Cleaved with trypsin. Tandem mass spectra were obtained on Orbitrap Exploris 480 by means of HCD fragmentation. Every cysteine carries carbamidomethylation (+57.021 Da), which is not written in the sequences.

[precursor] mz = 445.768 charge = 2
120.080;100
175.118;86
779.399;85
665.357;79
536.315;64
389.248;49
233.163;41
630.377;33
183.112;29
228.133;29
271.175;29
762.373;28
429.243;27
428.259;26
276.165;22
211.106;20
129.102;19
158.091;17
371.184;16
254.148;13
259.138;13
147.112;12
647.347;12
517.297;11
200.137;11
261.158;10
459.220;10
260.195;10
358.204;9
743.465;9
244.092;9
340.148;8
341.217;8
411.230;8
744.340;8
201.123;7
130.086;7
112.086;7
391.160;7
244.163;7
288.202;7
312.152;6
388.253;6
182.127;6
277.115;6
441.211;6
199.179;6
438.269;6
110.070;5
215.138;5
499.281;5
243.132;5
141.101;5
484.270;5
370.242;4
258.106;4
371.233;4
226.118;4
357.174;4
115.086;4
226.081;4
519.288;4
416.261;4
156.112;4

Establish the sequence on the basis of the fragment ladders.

Taking the precursor at m/z 445.768 with its charge of 2+, we get a neutral mass of 889.521 Da.

The y ladder begins at 19.018 (water plus a proton) and is read from the C-terminus:
y1 147.112: +128.094 = K
y2 260.195: +113.083 = L/I
y3 388.253: +128.058 = Q
y4 517.297: +129.044 = E
y5 630.377: +113.080 = L/I
y6 743.465: +113.088 = L/I
From: last y ion; to: whole peptide (MH+); difference: 147.06 = F

The matched peptide is FLIEQIK, calculated mass 889.527 Da. These steps cannot tell L from I.

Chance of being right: 0.99
Fragment annotation: immonium F = 120.080, a2 = 233.163, y5 = 630.377, y1-H2O = 129.102, y1 = 147.112, y4 = 517.297, b2 = 261.158, y2 = 260.195, y6 = 743.465, y1-NH3 = 130.086, y3 = 388.253, y4-H2O = 499.281, int(LIEQ) = 484.270, y3-H2O = 370.242